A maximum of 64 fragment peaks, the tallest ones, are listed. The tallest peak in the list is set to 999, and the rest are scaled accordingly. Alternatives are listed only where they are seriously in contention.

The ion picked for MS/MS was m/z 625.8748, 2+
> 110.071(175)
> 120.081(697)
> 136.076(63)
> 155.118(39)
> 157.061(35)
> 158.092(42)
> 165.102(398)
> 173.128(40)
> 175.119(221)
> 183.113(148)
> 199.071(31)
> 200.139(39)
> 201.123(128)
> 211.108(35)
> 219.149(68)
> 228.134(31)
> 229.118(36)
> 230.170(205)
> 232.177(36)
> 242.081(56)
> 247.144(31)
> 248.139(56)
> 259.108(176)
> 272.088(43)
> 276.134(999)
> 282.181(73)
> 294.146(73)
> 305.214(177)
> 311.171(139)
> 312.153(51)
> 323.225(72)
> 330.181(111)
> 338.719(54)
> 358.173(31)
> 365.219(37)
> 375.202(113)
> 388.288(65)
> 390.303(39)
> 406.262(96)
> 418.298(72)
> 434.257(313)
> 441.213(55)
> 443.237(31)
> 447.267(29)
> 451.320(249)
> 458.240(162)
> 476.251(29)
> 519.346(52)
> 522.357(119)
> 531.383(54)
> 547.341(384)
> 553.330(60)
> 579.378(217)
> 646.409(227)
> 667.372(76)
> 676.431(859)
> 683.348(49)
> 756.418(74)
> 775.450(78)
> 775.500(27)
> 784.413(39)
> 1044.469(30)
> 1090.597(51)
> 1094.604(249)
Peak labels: 276.13 -> b2 | 676.43 -> y4 | 120.08 -> immonium F | 451.32 -> y1 | 579.38 -> y3 | 305.21 -> cleaved tag | 259.11 -> b2-NH3 | 458.24 -> b4-H2O | 183.11 -> int VT-H2O | 201.12 -> int VT | 522.36 -> y2 | 375.20 -> b3 | 248.14 -> a2 | 338.72 -> y4++ | 173.13 -> int VT-CO | 200.14 -> int QV-CO | 228.13 -> int QV | 358.17 -> b3-NH3 | 476.25 -> b4 | 775.50 -> y5
First choice: FQVTVPGAK[TMTpro]
ID confidence: 99%
Alternative assignments: -
Modified residues: a TMTpro tag on K9 | Chemical formula: C52[13C]7H96N12[15N]2O15 | Monoisotopic mass: 1249.7355 Da | Error: -0.4 ppm | Matched intensity: 51% | Cleavages seen: 7 of 8 | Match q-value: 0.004 | Taxon: Mus musculus | Measured neutral mass: 1249.735 Da

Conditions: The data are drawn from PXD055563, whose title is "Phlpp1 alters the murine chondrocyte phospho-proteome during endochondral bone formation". The sample derives from Mus musculus. Sample conditions: material: chondrocytes; extract: total protein (unenriched); fraction: 07. Protein digestion was performed with trypsin. Analysis was carried out on Orbitrap Fusion Lumos.